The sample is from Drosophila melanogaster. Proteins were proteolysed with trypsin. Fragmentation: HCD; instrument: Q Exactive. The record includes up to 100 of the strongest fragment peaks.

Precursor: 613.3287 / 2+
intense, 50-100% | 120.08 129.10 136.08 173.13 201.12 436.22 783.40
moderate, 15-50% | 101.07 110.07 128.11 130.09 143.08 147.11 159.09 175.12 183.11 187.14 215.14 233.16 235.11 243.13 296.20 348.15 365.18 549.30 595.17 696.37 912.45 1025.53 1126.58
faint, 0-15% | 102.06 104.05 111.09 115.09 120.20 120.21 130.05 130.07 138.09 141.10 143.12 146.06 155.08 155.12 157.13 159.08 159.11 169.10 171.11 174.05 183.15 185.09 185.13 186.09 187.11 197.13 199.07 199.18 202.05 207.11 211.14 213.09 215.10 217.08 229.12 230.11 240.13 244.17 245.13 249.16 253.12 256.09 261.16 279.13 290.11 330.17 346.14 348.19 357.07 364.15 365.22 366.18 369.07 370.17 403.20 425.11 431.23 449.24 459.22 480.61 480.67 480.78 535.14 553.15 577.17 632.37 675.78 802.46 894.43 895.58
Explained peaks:
  120.08 imm F
  173.13 a2
  129.10 y1-H2O
  201.12 b2
  783.40 y6
  436.22 y3
  187.14 TL-CO internal
  912.45 y7
  365.18 y2
  215.14 TL internal
  1025.53 y8
  183.11 b2-H2O
  159.09 imm W
  147.11 y1
  348.15 y2-NH3
  549.30 y4
  235.11 SF internal
  243.13 LE internal
  296.20 b3-H2O
  696.37 y5
  1126.58 y9
  130.09 y1-NH3
  233.16 FL-CO internal
  894.43 y7-H2O
  102.06 imm E
  348.19 SFL internal
  197.13 TL-H2O internal
  261.16 FL internal
  207.11 SF-CO internal
  346.14 ESF-H2O internal
  364.15 ESF internal
  290.11 AW[Dioxidation] internal
  199.07 ES-H2O internal
  330.17 LES internal
  185.13 LA internal
  217.08 ES internal
  403.20 LAW[Dioxidation] internal
  157.13 LA-CO internal
Peptide call: VTLESFLAW[Dioxidation]K, 0.90
Formula: C58H88N12O17
Theoretical neutral mass: 1224.6390 Da
Precursor error: +3.1 ppm
Protein: Zinc finger CCCH domain-containing protein 15 homolog (CG8635, Q7JWR9)
Protein positions: 240-249
Protein's organism: Drosophila melanogaster
Neutral mass: 1224.643 Da